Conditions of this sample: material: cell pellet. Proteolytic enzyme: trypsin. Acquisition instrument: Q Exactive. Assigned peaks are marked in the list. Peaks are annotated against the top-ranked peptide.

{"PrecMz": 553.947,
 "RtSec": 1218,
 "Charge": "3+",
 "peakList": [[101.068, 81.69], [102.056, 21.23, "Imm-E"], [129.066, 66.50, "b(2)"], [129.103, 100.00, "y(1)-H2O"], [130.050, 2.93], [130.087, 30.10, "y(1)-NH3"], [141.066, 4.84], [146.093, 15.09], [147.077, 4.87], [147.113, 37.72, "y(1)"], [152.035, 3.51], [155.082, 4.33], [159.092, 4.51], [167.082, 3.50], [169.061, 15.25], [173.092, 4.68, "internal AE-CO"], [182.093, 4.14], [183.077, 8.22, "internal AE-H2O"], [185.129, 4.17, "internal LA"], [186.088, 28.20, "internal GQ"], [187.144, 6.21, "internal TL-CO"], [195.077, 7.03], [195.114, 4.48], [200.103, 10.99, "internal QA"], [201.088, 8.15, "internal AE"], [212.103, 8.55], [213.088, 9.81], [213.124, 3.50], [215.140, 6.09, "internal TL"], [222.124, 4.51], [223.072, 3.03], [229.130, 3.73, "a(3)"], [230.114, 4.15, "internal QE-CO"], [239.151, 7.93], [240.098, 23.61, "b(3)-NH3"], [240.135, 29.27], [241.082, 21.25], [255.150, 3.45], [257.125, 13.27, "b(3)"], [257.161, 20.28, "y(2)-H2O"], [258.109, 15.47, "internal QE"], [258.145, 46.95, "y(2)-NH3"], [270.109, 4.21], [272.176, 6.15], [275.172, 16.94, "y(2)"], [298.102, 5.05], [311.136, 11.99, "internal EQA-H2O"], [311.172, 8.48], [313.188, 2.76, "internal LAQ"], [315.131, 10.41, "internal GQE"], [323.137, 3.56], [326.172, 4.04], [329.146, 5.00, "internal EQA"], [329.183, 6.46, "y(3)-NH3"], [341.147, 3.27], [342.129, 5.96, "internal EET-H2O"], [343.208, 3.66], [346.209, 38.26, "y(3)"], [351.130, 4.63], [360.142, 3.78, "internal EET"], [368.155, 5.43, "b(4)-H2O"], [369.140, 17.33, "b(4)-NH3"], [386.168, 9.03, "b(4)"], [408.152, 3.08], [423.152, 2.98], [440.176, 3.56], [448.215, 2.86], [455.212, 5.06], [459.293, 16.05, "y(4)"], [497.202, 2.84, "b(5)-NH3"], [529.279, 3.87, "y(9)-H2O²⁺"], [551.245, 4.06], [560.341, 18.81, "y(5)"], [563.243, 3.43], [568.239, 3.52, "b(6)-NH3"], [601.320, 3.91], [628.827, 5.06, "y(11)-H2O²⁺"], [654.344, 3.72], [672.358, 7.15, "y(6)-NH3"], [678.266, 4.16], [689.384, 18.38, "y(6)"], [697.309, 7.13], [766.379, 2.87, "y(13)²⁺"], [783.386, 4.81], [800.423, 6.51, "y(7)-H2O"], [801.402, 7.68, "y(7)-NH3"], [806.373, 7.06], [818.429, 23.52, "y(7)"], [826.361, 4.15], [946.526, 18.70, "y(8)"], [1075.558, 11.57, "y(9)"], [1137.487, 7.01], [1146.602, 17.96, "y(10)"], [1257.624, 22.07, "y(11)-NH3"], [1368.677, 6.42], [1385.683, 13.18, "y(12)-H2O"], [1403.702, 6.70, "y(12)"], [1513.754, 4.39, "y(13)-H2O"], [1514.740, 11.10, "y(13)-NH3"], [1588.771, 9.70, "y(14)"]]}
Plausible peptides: {"AGQEQAEKEETLAQK": "firm"}
Mods: none
Formula: C68H114N20O28
Bond coverage: 14 of 14
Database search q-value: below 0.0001
Neutral mass: 1658.819 Da